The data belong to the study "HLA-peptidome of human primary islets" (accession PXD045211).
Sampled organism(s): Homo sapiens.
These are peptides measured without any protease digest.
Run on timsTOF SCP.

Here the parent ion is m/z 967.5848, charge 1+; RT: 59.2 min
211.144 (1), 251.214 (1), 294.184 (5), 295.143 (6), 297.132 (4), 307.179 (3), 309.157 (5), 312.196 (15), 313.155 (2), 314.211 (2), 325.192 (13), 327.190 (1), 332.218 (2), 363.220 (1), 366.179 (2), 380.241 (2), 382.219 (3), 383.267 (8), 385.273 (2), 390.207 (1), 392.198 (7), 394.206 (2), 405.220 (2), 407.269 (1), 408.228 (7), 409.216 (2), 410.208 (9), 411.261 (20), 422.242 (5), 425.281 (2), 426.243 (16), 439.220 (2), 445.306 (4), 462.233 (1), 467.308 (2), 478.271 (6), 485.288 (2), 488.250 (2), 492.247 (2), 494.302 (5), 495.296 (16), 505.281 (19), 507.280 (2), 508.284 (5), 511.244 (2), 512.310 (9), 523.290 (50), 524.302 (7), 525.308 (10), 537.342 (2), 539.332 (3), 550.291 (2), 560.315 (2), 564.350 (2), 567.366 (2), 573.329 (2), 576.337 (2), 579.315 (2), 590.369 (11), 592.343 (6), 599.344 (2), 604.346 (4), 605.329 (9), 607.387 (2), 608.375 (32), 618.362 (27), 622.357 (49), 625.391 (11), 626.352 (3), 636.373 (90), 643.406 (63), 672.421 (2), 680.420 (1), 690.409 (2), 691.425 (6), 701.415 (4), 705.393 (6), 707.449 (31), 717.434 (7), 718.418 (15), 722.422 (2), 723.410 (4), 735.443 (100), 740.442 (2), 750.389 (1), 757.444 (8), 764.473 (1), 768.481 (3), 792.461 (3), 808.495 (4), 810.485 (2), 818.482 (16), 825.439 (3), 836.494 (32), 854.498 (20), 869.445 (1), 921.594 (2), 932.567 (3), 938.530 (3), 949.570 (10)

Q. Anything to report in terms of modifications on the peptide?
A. No, there is none to report.

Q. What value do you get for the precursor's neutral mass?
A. By the relation M = (m/z − 1.00728) × 1, M is 966.578 Da.

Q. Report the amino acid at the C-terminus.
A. L/I, leucine or isoleucine.

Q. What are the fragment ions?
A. 332.218: y3 +VTI, 445.306: y4 +L, 643.406: y6 +PT, 757.444: y7 +N, 854.498: y8 +P, 211.144: b2 +LP, 325.192: b3 +N, 422.242: b4 +P, 523.290: b5 +T, 636.373: b6 +L, 735.443: b7 +V, 836.494: b8 +T, 314.211: y3-H2O, 625.391: y6-H2O, 405.220: b4-NH3, 505.281: b5-H2O, 618.362: b6-H2O, 717.434: b7-H2O, 718.418: b7-NH3, 818.482: b8-H2O, 495.296: a5, 608.375: a6, 707.449: a7, 808.495: a8, 949.570: precursor-H2O, 294.184: int PTL-H2O, 295.143: int NPT-H2O, 309.157: int PNP, 312.196: int PTL, 313.155: int NPT, 410.208: int PNPT, 411.261: int PTLV, 426.243: int NPTL, 512.310: int PTLVT, 622.357: int PNPTLV, 524.302: b5 isotope

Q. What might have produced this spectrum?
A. LPNPTLVTI
Probability: 99%

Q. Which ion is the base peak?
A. The signal at m/z 735.443 is annotated b7: the first 7 residues (LPNPTLV), charge 1+.

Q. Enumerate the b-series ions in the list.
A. b2, b3, b4, b5, b6, b7 and b8.

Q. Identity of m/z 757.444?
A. What appears at m/z 757.444 is y7, namely the last 7 residues (NPTLVTI), charge 1+.